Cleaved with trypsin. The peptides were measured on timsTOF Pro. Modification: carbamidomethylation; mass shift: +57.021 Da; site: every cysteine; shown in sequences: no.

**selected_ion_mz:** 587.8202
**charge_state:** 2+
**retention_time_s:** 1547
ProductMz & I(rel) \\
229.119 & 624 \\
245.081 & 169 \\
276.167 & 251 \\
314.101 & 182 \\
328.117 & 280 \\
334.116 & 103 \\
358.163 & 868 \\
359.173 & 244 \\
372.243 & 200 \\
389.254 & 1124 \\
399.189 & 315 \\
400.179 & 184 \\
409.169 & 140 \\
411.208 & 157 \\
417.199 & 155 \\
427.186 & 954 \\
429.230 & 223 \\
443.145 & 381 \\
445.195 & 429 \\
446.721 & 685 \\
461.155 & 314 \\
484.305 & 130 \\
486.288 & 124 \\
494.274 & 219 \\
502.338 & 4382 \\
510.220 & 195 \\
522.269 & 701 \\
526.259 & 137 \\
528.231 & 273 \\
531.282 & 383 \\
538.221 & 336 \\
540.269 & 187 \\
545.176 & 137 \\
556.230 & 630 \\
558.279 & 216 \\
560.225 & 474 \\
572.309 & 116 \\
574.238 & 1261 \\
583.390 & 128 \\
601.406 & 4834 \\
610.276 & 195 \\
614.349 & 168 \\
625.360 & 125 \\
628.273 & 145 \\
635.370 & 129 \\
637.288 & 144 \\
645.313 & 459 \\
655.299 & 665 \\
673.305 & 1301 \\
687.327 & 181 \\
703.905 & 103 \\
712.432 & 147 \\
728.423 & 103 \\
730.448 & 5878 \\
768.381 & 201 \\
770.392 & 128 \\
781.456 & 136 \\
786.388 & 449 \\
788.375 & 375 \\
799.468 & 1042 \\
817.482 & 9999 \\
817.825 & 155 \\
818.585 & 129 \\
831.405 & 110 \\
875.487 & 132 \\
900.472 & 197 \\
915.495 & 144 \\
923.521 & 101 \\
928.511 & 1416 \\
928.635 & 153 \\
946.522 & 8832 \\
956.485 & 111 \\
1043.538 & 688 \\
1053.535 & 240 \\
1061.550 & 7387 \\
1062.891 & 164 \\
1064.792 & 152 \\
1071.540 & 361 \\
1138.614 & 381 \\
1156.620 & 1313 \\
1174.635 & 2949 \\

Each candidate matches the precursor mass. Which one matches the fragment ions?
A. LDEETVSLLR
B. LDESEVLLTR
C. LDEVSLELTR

B, sequence LDESEVLLTR.

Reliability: 99%
Fragment ions: 229.119 is b2, 276.167 is y2, 358.163 is b3, 389.254 is y3, 417.199 is a4, 427.186 is b4-H2O, 445.195 is b4, 461.155 is int(DESE), 502.338 is y4, 522.269 is y9-H2O²⁺, 531.282 is y9²⁺, 556.230 is b5-H2O, 574.238 is b5, 583.390 is y5-H2O, 601.406 is y5, 645.313 is a6, 655.299 is b6-H2O, 673.305 is b6, 712.432 is y6-H2O, 730.448 is y6, 768.381 is b7-H2O, 786.388 is b7, 799.468 is y7-H2O, 817.482 is y7, 928.511 is y8-H2O, 946.522 is y8, 1043.538 is y9-H2O, 1061.550 is y9, 1174.635 is precursor